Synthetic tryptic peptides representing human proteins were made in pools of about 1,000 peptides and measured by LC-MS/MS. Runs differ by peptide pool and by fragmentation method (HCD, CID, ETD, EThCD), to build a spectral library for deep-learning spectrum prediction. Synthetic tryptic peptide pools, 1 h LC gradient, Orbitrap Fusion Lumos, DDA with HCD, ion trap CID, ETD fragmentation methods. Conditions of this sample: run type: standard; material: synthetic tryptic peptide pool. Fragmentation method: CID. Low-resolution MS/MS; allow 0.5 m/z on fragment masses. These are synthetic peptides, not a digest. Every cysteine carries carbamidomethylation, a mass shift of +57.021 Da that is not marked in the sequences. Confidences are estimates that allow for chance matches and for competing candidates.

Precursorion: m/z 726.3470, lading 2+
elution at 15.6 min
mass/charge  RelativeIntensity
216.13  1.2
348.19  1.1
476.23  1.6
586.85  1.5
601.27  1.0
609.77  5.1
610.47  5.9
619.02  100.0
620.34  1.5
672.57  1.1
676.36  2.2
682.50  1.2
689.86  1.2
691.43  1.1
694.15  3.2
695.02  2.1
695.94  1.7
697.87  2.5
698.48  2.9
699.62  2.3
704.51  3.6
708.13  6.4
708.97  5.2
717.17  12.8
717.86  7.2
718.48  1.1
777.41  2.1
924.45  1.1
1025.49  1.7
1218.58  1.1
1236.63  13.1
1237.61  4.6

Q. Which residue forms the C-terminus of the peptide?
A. K, that is, lysine.

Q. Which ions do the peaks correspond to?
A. y11++ at 619.02, y11 at 1236.63, p-H2O++ at 717.17, y11 M+1 at 1237.61, y6 at 676.36, y7 at 777.41, y4 at 476.23, y3 at 348.19

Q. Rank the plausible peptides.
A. SQPNTM(ox)TSLQNSK
How sure: 0.99

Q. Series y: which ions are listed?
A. y3, y4, y6, y7 and y11.